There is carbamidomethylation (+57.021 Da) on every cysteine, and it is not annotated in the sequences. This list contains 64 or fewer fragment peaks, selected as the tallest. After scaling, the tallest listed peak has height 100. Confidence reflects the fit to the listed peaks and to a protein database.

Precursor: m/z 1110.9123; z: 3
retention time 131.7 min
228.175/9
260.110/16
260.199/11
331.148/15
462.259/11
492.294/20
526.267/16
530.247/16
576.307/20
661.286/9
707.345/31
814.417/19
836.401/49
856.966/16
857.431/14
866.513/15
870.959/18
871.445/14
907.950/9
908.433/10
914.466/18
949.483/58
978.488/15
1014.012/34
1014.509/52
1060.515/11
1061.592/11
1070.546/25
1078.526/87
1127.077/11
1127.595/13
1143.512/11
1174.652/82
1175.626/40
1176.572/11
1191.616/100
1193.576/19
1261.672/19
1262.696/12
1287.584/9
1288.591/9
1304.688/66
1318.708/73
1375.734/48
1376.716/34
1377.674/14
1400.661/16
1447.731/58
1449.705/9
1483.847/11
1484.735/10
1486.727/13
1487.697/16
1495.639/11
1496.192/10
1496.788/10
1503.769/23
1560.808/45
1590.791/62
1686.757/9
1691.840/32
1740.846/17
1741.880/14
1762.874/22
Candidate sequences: {"IVKPNGEKPDEFESGISQALLELEMNSDLK": 0.90}
Modifications: none
Molecular formula: C145H236N36O51S
Calculated mass: 3329.6701 Da
Explained intensity: 53%
Bonds covered: 14 of 29
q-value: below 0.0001
Protein: Small ribosomal subunit protein eS7 (RPS7, P62081)
Location: 8-37
Interpreted peaks:
228.175/9 (internal-VK)
260.110/16 (n/a)
260.199/11 (y2)
331.148/15 (n/a)
462.259/11 (y4)
492.294/20 (n/a)
526.267/16 (internal-PNGEK)
530.247/16 (n/a)
576.307/20 (y5)
661.286/9 (n/a)
707.345/31 (y6)
814.417/19 (b15(2+))
836.401/49 (y7)
856.966/16 (n/a)
857.431/14 (n/a)
866.513/15 (b8)
870.959/18 (b16(2+))
871.445/14 (n/a)
907.950/9 (n/a)
908.433/10 (n/a)
914.466/18 (b17(2+))
949.483/58 (y8)
978.488/15 (b18(2+))
1014.012/34 (b19(2+))
1014.509/52 (b19(2+)+i)
1060.515/11 (y9-H2O)
1061.592/11 (b10-NH3)
1070.546/25 (b20(2+))
1078.526/87 (y9)
1127.077/11 (b21(2+))
1127.595/13 (n/a)
1143.512/11 (n/a)
1174.652/82 (n/a)
1175.626/40 (n/a)
1176.572/11 (n/a)
1191.616/100 (y10)
1193.576/19 (n/a)
1261.672/19 (n/a)
1262.696/12 (n/a)
1287.584/9 (n/a)
1288.591/9 (n/a)
1304.688/66 (y11)
1318.708/73 (n/a)
1375.734/48 (y12)
1376.716/34 (n/a)
1377.674/14 (n/a)
1400.661/16 (n/a)
1447.731/58 (n/a)
1449.705/9 (n/a)
1483.847/11 (n/a)
1484.735/10 (n/a)
1486.727/13 (y13-NH3)
1487.697/16 (n/a)
1495.639/11 (n/a)
1496.192/10 (n/a)
1496.788/10 (n/a)
1503.769/23 (y13)
1560.808/45 (n/a)
1590.791/62 (y14)
1686.757/9 (n/a)
1691.840/32 (n/a)
1740.846/17 (b16)
1741.880/14 (n/a)
1762.874/22 (n/a)
Apparently also in the isolation window: MQAQAMLEGSPQLNMVGLFR, charge 2, m/z 1111.06; its peaks: b2 = 260.110, b3 = 331.148, y4 = 492.294, b5 = 530.247, b6 = 661.286, y10 = 1174.652, y12 = 1318.708

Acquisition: Sampled organism(s): Homo sapiens. Sample conditions: strain: HK-2; material: cells. The digesting enzyme was trypsin. Instrument used: Q Exactive. Fragmentation used: HCD.